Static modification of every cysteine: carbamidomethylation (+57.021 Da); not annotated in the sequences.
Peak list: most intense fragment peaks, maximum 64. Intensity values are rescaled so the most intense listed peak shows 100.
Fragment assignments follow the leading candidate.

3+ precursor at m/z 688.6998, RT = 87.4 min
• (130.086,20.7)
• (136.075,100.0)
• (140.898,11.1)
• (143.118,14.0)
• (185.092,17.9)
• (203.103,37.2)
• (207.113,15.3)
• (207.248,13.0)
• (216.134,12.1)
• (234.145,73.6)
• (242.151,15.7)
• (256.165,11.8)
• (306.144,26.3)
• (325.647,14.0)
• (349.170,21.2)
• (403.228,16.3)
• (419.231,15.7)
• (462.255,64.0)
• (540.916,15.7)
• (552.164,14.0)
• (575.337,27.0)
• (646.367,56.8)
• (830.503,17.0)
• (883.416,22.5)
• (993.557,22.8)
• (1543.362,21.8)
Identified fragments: 130.09 -> y1-NH3, 136.08 -> immonium Y, 185.09 -> b2-H2O, 203.10 -> b2, 216.13 -> y2-H2O, 234.15 -> y2, 242.15 -> internal-GIA, 256.17 -> internal-ALA, 306.14 -> internal-AYA, 349.17 -> y3, 419.23 -> internal-AYAL, 462.26 -> y4, 575.34 -> y5, 646.37 -> y6, 830.50 -> y8, 883.42 -> b10-H2O, 993.56 -> y9
Matches:
1) TTLGGDDGIAVAYALAILDSK | strong, 90%
Mods: none
Chemical formula: C91H150N22O32
Calculated monoisotopic mass: 2063.0787 Da
Matched intensity: 81%
Bond coverage: 8 of 20
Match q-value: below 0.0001

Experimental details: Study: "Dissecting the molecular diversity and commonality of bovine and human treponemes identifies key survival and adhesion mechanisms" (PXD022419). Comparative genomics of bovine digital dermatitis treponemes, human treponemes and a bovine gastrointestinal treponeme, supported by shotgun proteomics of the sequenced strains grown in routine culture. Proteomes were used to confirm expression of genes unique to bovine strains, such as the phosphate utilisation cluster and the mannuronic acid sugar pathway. The sample: material: cell pellet. Protease for the digest: trypsin. Measured on Q Exactive.